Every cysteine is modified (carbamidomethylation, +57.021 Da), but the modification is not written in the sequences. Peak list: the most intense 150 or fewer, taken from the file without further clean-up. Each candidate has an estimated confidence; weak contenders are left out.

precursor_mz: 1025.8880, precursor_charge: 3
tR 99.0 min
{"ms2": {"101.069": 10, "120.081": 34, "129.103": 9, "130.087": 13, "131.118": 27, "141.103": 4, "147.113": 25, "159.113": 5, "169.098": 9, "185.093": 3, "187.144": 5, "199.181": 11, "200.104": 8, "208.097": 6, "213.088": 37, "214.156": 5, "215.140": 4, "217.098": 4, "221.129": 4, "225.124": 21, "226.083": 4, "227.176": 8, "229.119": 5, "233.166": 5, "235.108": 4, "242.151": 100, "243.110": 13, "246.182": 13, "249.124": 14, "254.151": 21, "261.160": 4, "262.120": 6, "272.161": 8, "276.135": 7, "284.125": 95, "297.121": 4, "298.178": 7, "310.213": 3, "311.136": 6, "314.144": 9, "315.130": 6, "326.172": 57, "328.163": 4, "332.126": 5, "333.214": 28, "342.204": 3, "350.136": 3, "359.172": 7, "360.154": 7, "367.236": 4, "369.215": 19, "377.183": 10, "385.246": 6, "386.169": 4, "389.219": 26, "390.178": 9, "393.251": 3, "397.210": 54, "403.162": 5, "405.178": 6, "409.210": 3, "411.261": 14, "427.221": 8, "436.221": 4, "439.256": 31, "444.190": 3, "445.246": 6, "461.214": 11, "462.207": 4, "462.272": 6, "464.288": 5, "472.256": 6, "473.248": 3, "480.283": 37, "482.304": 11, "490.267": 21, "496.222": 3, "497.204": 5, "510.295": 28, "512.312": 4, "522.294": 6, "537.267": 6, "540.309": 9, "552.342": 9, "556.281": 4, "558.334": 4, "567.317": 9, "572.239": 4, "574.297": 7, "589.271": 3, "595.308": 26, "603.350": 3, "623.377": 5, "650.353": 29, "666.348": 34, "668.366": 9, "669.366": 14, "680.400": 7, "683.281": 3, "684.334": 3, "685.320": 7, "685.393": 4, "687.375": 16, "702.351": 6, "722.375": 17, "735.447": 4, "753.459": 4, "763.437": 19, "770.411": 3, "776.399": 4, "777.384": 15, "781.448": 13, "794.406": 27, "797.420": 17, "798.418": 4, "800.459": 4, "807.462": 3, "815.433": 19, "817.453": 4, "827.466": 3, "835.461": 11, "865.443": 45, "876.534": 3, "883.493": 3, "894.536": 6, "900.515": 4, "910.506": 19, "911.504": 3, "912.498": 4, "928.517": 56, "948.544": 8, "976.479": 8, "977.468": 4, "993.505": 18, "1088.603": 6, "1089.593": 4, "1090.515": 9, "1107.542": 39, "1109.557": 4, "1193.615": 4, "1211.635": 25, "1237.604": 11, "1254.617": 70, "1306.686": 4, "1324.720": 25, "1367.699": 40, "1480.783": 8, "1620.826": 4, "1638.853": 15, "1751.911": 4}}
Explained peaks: 147.113 (y1 +K), 246.182 (y2 +V), 333.214 (y3 +S), 480.283 (y4 +F), 595.308 (y5 +D), 666.348 (y6 +A), 794.406 (y7 +Q), 865.443 (y8 +A), 993.505 (y9 +Q), 1107.542 (y10 +N), 1254.617 (y11 +F), 1367.699 (y12 +I), 1480.783 (y13 +L), 1638.853 (y15 +GT), 242.151 (b2 +IQ), 389.219 (b3 +F), 490.267 (b4 +T), 702.351 (b6 +PD), 815.433 (b7 +L), 928.517 (b8 +L), 1211.635 (b11 +PAD), 1324.720 (b12 +L), 129.103 (y1-H2O), 130.087 (y1-NH3), 462.272 (y4-H2O), 776.399 (y7-H2O), 777.384 (y7-NH3), 976.479 (y9-NH3), 1090.515 (y10-NH3), 225.124 (b2-NH3), 472.256 (b4-H2O), 684.334 (b6-H2O), 685.320 (b6-NH3), 797.420 (b7-H2O), 910.506 (b8-H2O), 1193.615 (b11-H2O), 214.156 (a2), 141.103 (PA-CO internal), 169.098 (PA internal), 185.093 (PD-CO internal), 187.144 (TL-CO internal), 199.181 (LL-CO internal), 200.104 (QA internal), 213.088 (PD internal), 215.140 (TL internal), 217.098 (FS-H2O internal), 221.129 (FT-CO internal), 227.176 (LL internal), 229.119 (DL internal), 233.166 (IF-CO internal), 235.108 (FS internal), 243.110 (NQ internal), 249.124 (FT internal), 254.151 (IGT-H2O internal), 261.160 (IF internal), 262.120 (FN internal), 272.161 (IGT internal), 276.135 (QF internal), 284.125 (PAD internal), 315.130 (QAD internal), 326.172 (PDL internal), 328.163 (QAQ internal), 332.126 (DFS-H2O internal), 342.204 (DLL internal), 350.136 (DFS internal), 359.172 (QFT-H2O internal), 377.183 (QFT internal), 385.246 (LIGT internal), 386.169 (AQAD internal), 390.178 (FNQ internal), 397.210 (LPAD internal), 427.221 (TPDL internal), 439.256 (PDLL internal), 461.214 (FNQA internal), 510.295 (PADLI internal), 567.317 (PADLIG internal), 120.081 (imm. F), 798.418 (b7-H2O+i), 911.504 (b8-H2O+i)
Call: IQFTPDLLPADLIGTLIFNQAQADFSVK
Chance of being right: 99%
Molecular formula: C143H223N33O42
Mass error: +3.0 ppm
Explained intensity: 75%
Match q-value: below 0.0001
Protein: AAA family ATPase (FUT82_11425, A0A0B7GT59)

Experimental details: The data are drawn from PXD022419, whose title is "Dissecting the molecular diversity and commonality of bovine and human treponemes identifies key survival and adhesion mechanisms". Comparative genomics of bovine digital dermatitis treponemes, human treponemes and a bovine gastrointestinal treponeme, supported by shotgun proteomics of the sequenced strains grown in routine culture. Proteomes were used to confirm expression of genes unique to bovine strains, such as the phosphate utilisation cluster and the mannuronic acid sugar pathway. Peptides were generated by digestion with trypsin. Data acquired on Q Exactive.